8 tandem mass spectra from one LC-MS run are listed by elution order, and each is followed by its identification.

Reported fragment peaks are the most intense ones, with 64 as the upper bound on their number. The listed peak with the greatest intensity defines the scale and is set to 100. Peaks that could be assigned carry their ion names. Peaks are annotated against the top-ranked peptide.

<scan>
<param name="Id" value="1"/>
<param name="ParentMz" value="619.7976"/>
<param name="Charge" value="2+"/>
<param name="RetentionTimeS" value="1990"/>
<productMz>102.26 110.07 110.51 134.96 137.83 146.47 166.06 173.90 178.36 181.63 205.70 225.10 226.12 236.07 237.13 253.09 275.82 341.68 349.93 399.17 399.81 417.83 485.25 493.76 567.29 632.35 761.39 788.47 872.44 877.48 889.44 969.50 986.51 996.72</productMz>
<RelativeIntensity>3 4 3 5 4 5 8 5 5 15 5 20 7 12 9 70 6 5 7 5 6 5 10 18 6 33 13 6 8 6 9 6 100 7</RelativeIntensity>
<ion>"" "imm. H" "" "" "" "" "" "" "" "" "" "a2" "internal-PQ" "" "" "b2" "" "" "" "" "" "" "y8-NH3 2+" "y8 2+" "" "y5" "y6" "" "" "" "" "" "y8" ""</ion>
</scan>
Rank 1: DHPQEPVNFR
Confidence: 90%
Matched intensity: 63%; Bonds covered: 3 of 9; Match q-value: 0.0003

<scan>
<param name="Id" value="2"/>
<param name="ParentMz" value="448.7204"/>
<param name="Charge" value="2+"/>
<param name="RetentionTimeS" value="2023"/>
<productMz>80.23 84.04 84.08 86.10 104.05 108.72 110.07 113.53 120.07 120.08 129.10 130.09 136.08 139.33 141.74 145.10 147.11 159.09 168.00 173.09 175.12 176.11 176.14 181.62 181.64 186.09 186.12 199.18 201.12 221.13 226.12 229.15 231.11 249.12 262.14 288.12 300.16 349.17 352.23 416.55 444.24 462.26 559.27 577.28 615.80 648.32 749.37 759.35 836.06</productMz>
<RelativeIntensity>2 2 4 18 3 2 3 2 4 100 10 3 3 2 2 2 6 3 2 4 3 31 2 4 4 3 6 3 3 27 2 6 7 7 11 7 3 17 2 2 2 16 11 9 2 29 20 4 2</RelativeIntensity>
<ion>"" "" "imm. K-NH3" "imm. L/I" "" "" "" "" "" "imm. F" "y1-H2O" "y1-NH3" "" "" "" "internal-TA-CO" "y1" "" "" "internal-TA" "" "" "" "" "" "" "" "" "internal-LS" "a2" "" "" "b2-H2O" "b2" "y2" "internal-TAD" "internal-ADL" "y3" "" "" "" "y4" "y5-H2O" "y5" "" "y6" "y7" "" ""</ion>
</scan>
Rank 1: FTADLSDK
Confidence: 99%
Matched intensity: 74%; Bonds covered: 7 of 7; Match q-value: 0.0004

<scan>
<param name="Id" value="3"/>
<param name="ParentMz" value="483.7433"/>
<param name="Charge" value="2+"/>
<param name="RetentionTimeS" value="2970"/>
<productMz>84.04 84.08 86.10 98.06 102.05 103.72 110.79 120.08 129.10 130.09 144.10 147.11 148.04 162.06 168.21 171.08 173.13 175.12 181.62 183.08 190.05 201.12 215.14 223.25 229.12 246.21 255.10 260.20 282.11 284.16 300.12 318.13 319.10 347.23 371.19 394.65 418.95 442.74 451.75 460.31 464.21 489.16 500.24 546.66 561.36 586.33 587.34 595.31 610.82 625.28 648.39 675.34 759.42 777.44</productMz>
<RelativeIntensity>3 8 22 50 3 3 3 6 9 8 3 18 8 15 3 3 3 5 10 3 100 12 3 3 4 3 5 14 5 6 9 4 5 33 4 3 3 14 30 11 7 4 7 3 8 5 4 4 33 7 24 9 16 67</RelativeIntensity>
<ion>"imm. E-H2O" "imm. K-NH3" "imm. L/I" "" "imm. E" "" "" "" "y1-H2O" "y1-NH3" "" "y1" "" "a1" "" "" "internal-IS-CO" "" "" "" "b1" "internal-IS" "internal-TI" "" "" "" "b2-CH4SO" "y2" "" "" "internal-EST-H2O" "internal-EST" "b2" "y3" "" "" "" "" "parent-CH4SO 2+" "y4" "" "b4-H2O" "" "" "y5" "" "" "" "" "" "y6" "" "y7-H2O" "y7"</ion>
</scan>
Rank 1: [Acetyl]-M[Oxidation]ESTISLK
Confidence: 99%
Matched intensity: 66%; Bonds covered: 7 of 7; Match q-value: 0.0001; Species: Arabidopsis thaliana

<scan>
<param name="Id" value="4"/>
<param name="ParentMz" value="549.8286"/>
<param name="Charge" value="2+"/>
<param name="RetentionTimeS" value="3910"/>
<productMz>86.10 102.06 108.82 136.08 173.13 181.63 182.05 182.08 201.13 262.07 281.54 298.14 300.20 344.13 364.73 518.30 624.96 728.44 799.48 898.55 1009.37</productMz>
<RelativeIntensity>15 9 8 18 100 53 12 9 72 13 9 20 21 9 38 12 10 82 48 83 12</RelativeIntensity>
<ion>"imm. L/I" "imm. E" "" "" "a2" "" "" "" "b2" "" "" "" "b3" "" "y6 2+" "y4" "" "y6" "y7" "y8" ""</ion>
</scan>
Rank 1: TVVAPLETIR
Confidence: 90%
Matched intensity: 73%; Bonds covered: 4 of 9; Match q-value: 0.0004; Species: Arabidopsis thaliana

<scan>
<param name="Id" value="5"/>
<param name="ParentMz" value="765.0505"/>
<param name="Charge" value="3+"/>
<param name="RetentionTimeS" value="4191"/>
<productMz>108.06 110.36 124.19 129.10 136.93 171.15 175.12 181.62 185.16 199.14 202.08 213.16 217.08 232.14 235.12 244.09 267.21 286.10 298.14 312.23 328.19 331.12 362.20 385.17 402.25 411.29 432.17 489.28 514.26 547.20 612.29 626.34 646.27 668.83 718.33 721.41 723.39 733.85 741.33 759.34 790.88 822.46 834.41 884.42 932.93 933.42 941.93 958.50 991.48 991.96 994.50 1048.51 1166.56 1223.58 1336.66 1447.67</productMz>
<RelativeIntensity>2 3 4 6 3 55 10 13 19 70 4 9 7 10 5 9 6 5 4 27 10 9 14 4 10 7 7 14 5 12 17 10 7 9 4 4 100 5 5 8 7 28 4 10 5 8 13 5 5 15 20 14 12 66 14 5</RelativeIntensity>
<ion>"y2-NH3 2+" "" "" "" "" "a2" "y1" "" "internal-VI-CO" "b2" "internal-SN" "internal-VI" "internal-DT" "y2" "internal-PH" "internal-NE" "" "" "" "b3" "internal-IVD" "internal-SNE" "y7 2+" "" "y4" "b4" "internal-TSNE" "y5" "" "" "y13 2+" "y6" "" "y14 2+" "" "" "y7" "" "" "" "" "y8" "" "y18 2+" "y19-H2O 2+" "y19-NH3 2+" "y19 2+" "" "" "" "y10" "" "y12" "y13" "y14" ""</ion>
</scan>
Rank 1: VVIVDTSNEIGGDGDVPHSGIGR
Confidence: 99%
Matched intensity: 80%; Bonds covered: 15 of 22; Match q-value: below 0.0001

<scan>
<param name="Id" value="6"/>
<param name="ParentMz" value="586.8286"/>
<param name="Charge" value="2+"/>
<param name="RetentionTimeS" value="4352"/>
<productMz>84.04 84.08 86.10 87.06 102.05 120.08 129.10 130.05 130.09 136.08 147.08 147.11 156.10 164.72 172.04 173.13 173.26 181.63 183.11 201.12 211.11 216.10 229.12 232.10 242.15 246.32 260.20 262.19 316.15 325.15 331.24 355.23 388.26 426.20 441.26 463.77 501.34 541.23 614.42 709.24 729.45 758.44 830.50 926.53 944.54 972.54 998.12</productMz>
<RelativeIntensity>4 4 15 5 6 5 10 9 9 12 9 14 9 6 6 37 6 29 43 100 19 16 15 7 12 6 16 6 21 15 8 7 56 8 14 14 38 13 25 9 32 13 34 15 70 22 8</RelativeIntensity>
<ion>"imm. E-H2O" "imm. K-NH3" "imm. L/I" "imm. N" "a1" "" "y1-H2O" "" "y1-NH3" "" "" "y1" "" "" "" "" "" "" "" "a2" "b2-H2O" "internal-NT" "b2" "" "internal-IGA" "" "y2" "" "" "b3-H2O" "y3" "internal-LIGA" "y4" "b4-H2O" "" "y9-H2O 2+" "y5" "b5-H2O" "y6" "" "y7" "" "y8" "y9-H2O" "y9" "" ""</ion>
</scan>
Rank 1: EVNTDLIGAIK
Confidence: 99%
Matched intensity: 68%; Bonds covered: 9 of 10; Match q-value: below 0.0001

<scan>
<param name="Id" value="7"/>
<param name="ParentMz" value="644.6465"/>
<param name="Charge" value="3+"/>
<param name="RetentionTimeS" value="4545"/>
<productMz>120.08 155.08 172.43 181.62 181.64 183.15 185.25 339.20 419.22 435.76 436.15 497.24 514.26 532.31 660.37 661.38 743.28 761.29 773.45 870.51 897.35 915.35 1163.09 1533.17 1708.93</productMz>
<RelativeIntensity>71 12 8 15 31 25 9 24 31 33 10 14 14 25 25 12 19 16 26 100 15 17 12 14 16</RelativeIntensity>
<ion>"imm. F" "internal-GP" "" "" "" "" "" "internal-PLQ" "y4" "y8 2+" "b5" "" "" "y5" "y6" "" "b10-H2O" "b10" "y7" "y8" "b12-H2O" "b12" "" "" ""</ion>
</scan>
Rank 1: SSGGM[Oxidation]GGPGGPGFPLQIGQSK
Confidence: 90%
Matched intensity: 71%; Bonds covered: 8 of 20; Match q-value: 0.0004

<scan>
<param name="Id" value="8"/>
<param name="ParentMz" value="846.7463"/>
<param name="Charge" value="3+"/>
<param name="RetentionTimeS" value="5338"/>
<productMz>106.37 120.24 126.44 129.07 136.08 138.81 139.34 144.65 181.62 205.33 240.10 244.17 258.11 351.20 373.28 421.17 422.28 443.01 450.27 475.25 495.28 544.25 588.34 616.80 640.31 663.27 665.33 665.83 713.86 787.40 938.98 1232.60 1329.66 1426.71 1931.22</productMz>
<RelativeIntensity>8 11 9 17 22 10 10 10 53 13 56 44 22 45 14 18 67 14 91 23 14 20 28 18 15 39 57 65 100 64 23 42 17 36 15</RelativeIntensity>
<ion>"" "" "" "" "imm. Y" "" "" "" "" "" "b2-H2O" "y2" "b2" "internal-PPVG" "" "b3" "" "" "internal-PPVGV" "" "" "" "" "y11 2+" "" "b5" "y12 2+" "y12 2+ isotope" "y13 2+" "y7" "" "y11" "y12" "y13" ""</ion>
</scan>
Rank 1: [Acetyl]-SQYNQPPVGVPPPQGYPPEGYPK
Confidence: 90%
Matched intensity: 66%; Bonds covered: 8 of 22; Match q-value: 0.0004; Species: Arabidopsis thaliana

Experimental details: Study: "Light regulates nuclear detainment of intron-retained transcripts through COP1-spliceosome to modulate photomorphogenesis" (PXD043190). The sample was taken from Arabidopsis thaliana. Recorded for this sample: genotype: DCS2 overexpression (YFP tag); treatment: immunoprecipitation bait DCS2 (YFP tag). Enzymatic digestion was performed using trypsin. The peptide ions were fragmented by HCD; the mass spectrometer was Orbitrap Fusion.